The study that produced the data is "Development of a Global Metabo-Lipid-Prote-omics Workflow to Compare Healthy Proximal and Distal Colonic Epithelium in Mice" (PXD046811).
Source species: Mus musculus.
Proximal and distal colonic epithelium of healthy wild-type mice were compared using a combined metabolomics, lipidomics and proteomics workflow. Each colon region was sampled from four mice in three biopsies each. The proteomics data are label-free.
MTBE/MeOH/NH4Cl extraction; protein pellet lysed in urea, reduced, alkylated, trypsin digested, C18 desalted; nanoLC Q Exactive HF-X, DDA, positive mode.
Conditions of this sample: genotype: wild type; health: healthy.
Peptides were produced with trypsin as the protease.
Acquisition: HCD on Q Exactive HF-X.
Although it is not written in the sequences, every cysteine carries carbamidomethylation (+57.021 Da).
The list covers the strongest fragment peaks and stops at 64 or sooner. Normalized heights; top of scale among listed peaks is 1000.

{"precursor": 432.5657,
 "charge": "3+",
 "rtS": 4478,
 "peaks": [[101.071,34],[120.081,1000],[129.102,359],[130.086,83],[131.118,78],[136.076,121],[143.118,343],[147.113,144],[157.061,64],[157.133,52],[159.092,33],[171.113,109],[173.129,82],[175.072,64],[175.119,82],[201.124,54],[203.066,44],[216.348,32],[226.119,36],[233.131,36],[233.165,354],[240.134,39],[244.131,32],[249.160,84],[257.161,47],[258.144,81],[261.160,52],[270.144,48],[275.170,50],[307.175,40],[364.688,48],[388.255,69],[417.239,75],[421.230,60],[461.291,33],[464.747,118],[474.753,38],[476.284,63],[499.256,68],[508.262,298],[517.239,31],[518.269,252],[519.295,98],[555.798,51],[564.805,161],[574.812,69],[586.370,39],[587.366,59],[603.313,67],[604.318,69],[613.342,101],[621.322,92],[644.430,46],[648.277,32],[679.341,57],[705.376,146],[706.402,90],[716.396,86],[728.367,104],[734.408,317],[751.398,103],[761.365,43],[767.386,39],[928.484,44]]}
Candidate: FLSDKWMLQK
Certainty: confident
Mods: none
Formula: C61H94N14O15S
Error: +0.7 ppm
Explained intensity: 45%
Bonds covered: 9 of 9
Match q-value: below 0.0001
Order taken from the database: none
Peak identities:
ion	m/z
y1	147.11
y2	275.17
y3	388.26
y4	519.30
y5	705.38
y6++	417.24
y7++	474.75
y8++	518.27
y9++	574.81
b2	261.16
y1-H2O	129.10
y1-NH3	130.09
y2-H2O	257.16
y2-NH3	258.14
a2	233.17
int. SDKW	517.24
imm(Q)	101.07
imm(F)	120.08
imm(W)	159.09